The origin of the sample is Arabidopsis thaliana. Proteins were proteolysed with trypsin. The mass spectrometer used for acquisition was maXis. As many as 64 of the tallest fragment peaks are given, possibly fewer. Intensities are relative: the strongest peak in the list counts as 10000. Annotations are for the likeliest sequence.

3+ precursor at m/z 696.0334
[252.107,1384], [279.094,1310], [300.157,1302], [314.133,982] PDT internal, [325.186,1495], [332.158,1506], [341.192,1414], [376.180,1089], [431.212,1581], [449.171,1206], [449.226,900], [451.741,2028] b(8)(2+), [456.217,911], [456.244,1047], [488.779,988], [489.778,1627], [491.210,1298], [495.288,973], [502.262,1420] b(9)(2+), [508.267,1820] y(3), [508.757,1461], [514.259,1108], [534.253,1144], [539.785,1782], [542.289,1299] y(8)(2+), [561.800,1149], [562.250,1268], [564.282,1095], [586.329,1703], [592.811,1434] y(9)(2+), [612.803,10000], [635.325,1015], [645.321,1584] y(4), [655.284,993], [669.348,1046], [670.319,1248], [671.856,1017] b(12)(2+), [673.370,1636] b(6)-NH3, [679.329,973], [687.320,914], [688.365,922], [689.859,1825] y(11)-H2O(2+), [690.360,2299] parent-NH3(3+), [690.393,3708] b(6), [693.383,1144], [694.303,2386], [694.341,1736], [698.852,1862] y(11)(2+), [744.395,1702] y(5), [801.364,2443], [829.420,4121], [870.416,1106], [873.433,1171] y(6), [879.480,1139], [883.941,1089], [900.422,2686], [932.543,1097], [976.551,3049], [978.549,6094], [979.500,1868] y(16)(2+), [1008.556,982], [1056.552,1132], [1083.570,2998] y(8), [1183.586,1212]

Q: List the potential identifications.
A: KPVEVHPDTPLEVHFWR [secure, 99%]

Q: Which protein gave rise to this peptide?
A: Protein arginine N-methyltransferase 1.5 (PMRT15, Q8GWT4), residues 593 to 609 (not unique: other genes encoding it, 3).

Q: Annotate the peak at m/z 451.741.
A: At m/z 451.741 the ion is b(8)(2+), which denotes the first 8 residues (KPVEVHPD), charge 2+.